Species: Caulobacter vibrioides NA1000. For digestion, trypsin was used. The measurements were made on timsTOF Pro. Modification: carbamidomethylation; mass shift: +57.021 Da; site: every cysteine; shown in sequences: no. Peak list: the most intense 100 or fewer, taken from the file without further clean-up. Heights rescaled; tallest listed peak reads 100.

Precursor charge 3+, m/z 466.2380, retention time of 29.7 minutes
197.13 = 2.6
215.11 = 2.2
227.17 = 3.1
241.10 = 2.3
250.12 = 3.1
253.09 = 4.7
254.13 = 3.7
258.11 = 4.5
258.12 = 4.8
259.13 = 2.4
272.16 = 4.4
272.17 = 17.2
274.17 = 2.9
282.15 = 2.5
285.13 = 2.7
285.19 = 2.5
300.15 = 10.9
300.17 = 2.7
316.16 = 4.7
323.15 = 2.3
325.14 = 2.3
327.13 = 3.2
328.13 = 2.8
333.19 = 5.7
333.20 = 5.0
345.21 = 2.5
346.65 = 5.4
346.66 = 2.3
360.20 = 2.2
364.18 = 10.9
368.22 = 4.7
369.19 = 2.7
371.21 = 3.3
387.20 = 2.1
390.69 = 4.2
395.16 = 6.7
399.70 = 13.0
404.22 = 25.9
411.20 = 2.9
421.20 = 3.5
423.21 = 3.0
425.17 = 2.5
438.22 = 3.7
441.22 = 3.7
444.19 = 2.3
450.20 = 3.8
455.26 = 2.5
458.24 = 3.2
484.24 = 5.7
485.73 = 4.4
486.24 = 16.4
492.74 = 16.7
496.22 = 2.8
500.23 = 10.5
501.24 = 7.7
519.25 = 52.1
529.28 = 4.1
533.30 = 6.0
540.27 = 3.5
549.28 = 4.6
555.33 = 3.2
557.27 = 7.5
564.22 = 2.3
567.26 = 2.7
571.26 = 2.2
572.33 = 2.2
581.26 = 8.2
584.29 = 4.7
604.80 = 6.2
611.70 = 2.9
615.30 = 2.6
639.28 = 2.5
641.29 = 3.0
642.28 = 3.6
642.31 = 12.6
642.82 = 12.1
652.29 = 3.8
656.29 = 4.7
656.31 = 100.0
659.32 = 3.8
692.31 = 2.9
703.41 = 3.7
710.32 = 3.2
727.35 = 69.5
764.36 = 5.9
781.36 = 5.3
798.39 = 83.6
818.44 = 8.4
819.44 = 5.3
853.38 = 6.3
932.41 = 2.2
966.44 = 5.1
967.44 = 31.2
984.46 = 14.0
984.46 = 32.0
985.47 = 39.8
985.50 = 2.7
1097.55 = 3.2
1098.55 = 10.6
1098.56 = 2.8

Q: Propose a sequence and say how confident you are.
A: IGELWAAHDATGR
Conf.: 99%

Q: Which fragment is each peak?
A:
ion	m/z
y2-NH3	215.11
HD internal	253.09
WA internal	258.12
a3	272.16
b3	300.15
y3-NH3	316.16
y3	333.19
y7++	364.18
LWA internal	371.21
y4-NH3	387.20
y8-H2O++	390.69
AAHD internal	395.16
y8++	399.70
y4	404.22
GELW internal	486.24
y9++	492.74
y5	519.25
y10-H2O++	540.27
y10++	549.28
y11-H2O++	604.80
y6-NH3	639.28
y12++	642.31
y12++ M+1	642.82
y6	656.31
y7-NH3	710.32
y7	727.35
y8-NH3	781.36
y8	798.39
y9-H2O	966.44
y9-NH3	967.44
y9	984.46
y9 M+1	985.47
y10	1097.55

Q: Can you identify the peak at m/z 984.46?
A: Identity of m/z 984.46: y9 - the last 9 residues (WAAHDATGR), charge 1+.

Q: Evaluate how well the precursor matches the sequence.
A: +1.9 ppm, based on a calculated m/z of 466.2371.